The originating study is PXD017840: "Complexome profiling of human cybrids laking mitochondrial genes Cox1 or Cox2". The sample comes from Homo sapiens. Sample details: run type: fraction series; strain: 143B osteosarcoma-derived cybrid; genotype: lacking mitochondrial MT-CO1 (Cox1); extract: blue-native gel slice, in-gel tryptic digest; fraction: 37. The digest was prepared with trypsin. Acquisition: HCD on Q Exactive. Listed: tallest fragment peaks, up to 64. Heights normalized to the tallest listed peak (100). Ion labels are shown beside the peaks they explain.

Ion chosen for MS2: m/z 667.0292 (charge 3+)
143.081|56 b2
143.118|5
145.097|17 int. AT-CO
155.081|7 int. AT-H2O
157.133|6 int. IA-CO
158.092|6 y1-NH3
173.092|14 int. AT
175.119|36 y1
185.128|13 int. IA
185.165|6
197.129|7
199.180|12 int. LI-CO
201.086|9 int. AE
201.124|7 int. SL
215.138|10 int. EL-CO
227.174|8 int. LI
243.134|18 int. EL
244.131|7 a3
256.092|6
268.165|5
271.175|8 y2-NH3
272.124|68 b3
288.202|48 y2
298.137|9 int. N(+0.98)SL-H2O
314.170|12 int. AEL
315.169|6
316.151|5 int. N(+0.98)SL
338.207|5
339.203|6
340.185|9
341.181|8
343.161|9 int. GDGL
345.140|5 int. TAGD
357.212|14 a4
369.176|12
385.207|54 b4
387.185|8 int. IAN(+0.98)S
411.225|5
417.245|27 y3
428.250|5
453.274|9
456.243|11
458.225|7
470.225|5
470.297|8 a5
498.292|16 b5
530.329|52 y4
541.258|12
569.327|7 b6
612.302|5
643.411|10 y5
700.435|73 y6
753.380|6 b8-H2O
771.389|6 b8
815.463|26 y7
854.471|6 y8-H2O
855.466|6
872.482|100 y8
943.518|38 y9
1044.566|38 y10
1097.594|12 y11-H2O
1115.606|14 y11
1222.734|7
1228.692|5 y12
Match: AAELIAN(+0.98)SLATAGDGLIELR (prob. 95%)
PTMs: deamidation on N7; Explained intensity: 86%; Cleavages seen: 17 of 19; Protein's organism: Homo sapiens; Residues whose order the peaks leave open: N7-S8